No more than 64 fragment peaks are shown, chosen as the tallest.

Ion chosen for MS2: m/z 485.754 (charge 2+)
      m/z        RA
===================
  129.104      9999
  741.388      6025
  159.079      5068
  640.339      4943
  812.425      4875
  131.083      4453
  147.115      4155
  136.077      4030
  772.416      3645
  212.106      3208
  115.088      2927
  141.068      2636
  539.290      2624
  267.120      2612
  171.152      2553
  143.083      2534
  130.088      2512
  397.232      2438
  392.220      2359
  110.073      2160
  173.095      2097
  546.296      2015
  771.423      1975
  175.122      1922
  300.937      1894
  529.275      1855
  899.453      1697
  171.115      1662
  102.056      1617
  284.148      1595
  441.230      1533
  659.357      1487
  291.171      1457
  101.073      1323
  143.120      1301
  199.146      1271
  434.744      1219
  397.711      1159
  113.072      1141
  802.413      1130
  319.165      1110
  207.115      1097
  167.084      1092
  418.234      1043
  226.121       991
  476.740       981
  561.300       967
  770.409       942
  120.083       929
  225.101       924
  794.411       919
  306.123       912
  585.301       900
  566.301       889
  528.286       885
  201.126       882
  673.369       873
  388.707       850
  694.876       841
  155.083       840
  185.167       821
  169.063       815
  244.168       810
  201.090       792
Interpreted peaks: 147.12 y1+ +K | 291.17 y3+ +GS | 392.22 y4+ +T | 539.29 y5+ +F | 640.34 y6+ +T | 741.39 y7+ +T | 812.43 y8+ +A | 899.45 y9+ +S | 159.08 b2+ +AS | 129.10 y1-H2O+ | 130.09 y1-NH3+ | 794.41 y8-H2O+ | 397.71 y8-H2O++ | 441.23 y9-H2O++ | 141.07 b2-H2O+ | 212.11 b3-H2O+ | 131.08 a2+ | 120.08 imm F
Sequence: ASATTFTGSK - 0.99
Matched intensity: 47% | Bonds covered: 8 of 9 | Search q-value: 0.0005 | Source protein: / Glutamine transport system permease protein GlnP (TC 3.A.1.3.2) (C122C_0941, A0A9Q3SYM0) | Location: 254-263 | Taxon: Leuconostoc gasicomitatum | Stretches of unproven order: G8-S9

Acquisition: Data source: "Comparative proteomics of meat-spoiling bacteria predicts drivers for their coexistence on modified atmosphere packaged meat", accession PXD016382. Conditions of this sample: material: bacterial cells; medium: meat simulation medium; time: exponential growth phase. The protease here was trypsin. Instrument: Q Exactive HF-X, HCD.